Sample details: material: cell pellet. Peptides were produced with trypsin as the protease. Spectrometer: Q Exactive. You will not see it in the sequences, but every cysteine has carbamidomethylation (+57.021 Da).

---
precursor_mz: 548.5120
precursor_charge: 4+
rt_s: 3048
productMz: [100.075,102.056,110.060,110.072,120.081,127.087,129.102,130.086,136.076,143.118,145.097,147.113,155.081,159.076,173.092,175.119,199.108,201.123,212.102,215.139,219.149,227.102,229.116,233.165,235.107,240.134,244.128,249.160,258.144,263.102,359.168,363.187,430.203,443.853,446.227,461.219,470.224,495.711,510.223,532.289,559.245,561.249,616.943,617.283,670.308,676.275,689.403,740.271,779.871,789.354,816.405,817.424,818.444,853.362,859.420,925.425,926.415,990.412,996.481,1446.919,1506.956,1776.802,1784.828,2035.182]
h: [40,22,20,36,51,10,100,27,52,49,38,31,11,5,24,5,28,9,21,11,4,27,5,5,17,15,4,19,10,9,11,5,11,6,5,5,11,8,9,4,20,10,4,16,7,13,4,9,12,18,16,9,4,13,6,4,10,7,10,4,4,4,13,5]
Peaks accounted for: y1 at 147.11 | y3 at 363.19 | y4 at 510.22 | y6 at 740.27 | y7 at 853.36 | y8 at 990.41 | y8^2 at 495.71 | y15^3 at 616.94 | b2 at 173.09 | y1-H2O at 129.10 | y1-NH3 at 130.09 | y2-H2O at 258.14 | y4-CH4SO at 446.23 | y5-CH4SO at 561.25 | y6-CH4SO at 676.28 | y15-CH4SO at 1784.83 | b2-H2O at 155.08 | b3-H2O at 212.10 | a2 at 145.10 | PEKD internal at 470.22 | immonium E at 102.06 | immonium H at 110.07 | immonium F at 120.08
Candidate: ATGIPEKDFLEHLDDM(+15.99)SEK (probable, 90%)
Chemical formula: C94H147N23O35S
Error: +1.7 ppm
Share of listed intensity explained: 48%
Bonds covered: 8 of 18
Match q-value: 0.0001
Protein match: Aldehyde-alcohol dehydrogenase (adhE, A0A0B7H3C5)
Precursor neutral mass: 2190.019 Da